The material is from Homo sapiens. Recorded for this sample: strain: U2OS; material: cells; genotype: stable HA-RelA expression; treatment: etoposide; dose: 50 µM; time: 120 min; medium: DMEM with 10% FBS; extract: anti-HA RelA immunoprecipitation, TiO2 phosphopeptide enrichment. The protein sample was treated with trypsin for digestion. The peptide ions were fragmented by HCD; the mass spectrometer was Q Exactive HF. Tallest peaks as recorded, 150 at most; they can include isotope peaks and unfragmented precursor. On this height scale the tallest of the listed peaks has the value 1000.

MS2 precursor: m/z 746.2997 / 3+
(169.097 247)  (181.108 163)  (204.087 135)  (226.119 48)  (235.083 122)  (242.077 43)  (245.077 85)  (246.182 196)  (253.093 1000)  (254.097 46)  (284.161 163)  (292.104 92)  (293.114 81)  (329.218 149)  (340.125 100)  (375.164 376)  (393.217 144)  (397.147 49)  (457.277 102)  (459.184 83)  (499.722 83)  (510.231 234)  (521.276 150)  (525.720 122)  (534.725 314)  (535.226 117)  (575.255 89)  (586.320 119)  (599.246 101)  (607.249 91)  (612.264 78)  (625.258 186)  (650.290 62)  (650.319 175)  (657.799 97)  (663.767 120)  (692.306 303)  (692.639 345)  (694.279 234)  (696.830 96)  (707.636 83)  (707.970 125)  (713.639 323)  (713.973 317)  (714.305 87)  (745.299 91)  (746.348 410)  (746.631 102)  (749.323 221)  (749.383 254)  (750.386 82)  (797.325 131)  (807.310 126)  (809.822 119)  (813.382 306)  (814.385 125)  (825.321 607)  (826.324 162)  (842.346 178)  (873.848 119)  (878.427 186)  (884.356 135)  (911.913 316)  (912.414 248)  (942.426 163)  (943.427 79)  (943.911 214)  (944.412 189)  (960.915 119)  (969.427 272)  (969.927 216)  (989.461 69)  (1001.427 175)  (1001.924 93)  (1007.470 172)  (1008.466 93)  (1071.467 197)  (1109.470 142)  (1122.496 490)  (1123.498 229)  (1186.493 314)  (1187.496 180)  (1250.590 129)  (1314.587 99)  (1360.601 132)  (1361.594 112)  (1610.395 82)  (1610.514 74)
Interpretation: HDSGLDS(+79.97)MKDEEYEQM(+15.99)VK, 0.99
Modifications: phosphorylation on S7 and oxidation on M16 | Formula: C88H138N23O39PS2 | Error: +3.2 ppm | Share of listed intensity explained: 62% | Cleavages seen: 14 of 17 | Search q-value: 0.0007 | Residues whose order the peaks leave open: H1-D2, S7-M8, V17-K18
Matched peaks: 235.083: b2-H2O; 245.077: internal DE; 246.182: y2; 253.093: b2; 254.097: b2 M+1; 293.114: internal EY; 329.218: y3-CH4SO; 340.125: b3; 393.217: y3; 397.147: b4; 457.277: y4-CH4SO; 510.231: b5; 521.276: y4; 534.725: b10-H3PO4 2+; 535.226: b10-H3PO4 2+ M+1; 586.320: y5-CH4SO; 599.246: b11-H3PO4 2+; 607.249: b6-H2O; 625.258: b6; 650.319: y5; 657.799: y10 2+; 663.767: b12-H3PO4 2+; 694.279: b7-H3PO4; 713.639: precursor-H3PO4 3+; 713.973: precursor-H3PO4 3+ M+1; 714.305: precursor-H3PO4 3+ M+2; 749.383: y6-CH4SO; 750.386: y6-CH4SO M+1; 809.822: b14-H3PO4 2+; 813.382: y6; 814.385: y6 M+1; 825.321: b8-H3PO4; 826.324: b8-H3PO4 M+1; 873.848: b15-H3PO4 2+; 878.427: y7-CH4SO; 942.426: y7; 943.427: y7 M+1; 943.911: y16-H3PO4 2+; 944.412: y16-H3PO4 2+ M+1; 1001.427: y17-H3PO4 2+; 1001.924: y17-H3PO4 2+ M+1; 1007.470: y8-CH4SO; 1008.466: y8-CH4SO M+1; 1071.467: y8; 1122.496: y9-CH4SO; 1123.498: y9-CH4SO M+1; 1186.493: y9; 1187.496: y9 M+1; 1250.590: y10-CH4SO; 1314.587: y10